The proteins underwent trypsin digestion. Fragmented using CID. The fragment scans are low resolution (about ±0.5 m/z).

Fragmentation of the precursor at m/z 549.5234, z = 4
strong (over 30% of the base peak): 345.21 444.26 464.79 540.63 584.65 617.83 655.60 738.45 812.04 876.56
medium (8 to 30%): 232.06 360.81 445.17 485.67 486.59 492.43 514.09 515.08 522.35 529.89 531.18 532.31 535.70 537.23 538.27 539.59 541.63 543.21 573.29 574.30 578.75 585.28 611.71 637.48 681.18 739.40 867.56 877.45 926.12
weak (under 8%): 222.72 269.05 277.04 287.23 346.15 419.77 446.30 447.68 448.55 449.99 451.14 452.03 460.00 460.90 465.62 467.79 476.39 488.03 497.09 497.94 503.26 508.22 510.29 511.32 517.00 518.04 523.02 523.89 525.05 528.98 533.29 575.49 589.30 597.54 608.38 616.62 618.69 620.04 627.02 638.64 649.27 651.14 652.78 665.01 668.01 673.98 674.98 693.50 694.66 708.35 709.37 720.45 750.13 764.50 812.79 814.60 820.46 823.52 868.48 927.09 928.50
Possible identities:
1. VHLGDTPHSLSESDFEVLGR (prob. 99%)
Molecular formula: C95H147N27O33
Share of listed intensity explained: 49%
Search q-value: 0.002
Peak labels:
y_13++ or b_14++ 738.45
b_18+++ 655.60
b_17+++ 617.83
b_16+++ 584.65
b_16++ 876.56
y_3 345.21
y_4 444.26
b_15++ 812.04
y_5 573.29
b_17++ 926.12
y_2 232.06
b_7++ or y_6++ 360.81
b_13++ 681.18
y_5 13C 574.30
b_16-H2O++ 867.56
b_5 522.35
b_12++ 637.48
y_4 13C 445.17